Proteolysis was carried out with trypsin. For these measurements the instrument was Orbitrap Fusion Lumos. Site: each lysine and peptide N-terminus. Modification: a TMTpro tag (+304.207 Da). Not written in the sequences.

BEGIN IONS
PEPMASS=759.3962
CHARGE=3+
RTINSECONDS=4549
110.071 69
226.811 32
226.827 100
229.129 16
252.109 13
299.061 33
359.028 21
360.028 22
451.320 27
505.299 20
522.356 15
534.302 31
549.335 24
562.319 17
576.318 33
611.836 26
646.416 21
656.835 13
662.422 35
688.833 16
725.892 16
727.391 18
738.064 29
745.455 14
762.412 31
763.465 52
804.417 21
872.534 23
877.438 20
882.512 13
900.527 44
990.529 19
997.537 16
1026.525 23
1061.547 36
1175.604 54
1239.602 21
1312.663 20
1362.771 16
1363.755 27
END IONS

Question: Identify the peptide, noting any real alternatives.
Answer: PFITHHNALDLDM[+15.9949]YLR (prob. 0.99)

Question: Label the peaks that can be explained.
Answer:
* 1239.602 = y10
* 688.833 = y11++
* 549.335 = b2
* 662.422 = b3
* 763.465 = b4
* 900.527 = b5
* 576.318 = b7++
* 611.836 = b8++
* 725.892 = b10++
* 534.302 = y4-CH4SO
* 762.412 = y6-CH4SO
* 877.438 = y7-CH4SO
* 990.529 = y8-CH4SO
* 1175.604 = y10-CH4SO
* 1312.663 = y11-CH4SO
* 656.835 = y11-CH4SO++
* 745.455 = b4-H2O
* 882.512 = b5-H2O
* 872.534 = a5
* 738.064 = p-CH4SO+++
* 110.071 = imm. H

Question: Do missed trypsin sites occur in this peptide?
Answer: No.

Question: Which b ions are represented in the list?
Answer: b2, b3, b4, b5, b7, b8 and b10.

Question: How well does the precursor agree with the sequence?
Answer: The theoretical m/z is 759.3987, which gives an error of -3.4 ppm.

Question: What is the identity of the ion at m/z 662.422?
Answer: m/z 662.422, ion b3, the first 3 residues (PFI), charge 1+.